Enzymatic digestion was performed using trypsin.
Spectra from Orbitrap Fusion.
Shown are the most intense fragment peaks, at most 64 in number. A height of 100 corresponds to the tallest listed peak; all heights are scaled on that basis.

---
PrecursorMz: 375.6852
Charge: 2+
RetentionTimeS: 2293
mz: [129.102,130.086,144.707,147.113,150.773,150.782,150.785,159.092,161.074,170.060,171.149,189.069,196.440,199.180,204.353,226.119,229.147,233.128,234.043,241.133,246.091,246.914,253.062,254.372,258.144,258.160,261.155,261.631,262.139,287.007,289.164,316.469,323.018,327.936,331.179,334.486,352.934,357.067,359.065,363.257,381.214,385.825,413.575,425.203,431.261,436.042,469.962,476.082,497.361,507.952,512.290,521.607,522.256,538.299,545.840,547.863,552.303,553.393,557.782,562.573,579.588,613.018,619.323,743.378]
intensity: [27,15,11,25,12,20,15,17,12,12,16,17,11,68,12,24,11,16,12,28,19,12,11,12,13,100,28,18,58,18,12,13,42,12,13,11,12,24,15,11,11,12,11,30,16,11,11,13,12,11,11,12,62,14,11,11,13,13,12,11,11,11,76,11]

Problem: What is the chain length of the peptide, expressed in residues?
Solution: The peptide is 7 residues long.

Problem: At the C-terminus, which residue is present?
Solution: K, lysine.

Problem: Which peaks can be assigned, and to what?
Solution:
147.11  y1
261.16  y2
431.26  y4
619.32  y6
189.07  b2
129.10  y1-H2O
130.09  y1-NH3
161.07  a2

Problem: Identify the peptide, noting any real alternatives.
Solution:
  MGMGLNK, probability 0.98

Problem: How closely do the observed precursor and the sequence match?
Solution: Theoretical m/z 375.6855; mass error -0.8 ppm.

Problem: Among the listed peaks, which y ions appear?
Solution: y1, y2, y4 and y6.

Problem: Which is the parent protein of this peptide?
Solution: Elongation factor G, chloroplastic (CHLRE_02g076250v5, A0A2K3E076), residues 502 to 508.